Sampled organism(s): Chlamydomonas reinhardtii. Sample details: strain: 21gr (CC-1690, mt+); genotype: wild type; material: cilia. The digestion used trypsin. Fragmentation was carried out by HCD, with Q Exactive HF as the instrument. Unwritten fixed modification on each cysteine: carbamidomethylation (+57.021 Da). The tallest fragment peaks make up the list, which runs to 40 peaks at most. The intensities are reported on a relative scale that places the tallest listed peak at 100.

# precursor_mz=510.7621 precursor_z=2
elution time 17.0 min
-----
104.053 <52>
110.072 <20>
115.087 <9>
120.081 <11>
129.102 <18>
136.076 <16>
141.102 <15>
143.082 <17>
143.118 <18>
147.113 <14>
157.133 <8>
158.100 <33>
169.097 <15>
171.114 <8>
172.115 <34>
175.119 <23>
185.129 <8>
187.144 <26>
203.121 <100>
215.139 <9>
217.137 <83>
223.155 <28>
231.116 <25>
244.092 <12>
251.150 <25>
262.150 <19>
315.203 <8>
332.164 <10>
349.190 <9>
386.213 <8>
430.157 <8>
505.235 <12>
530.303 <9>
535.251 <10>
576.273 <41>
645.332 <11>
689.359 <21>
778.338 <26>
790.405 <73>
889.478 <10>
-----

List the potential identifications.
* MVTLANESR (0.99)

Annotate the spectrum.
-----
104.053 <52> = Imm-M
110.072 <20> = ?
115.087 <9> = ?
120.081 <11> = ?
129.102 <18> = ?
136.076 <16> = ?
141.102 <15> = ?
143.082 <17> = ?
143.118 <18> = ?
147.113 <14> = ?
157.133 <8> = int(LA-CO)
158.100 <33> = ?
169.097 <15> = ?
171.114 <8> = ?
172.115 <34> = ?
175.119 <23> = y1
185.129 <8> = int(LA)
187.144 <26> = int(TL-CO)
203.121 <100> = a2
215.139 <9> = int(TL)
217.137 <83> = ?
223.155 <28> = ?
231.116 <25> = b2
244.092 <12> = int(NE)
251.150 <25> = ?
262.150 <19> = y2
315.203 <8> = ?
332.164 <10> = b3
349.190 <9> = ?
386.213 <8> = ?
430.157 <8> = ?
505.235 <12> = y4
530.303 <9> = ?
535.251 <10> = ?
576.273 <41> = y5
645.332 <11> = ?
689.359 <21> = y6
778.338 <26> = ?
790.405 <73> = y7
889.478 <10> = y8
-----

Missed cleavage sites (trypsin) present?
No site was missed.

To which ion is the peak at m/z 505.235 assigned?
m/z 505.235: y4, the last 4 residues (NESR), charge 1+.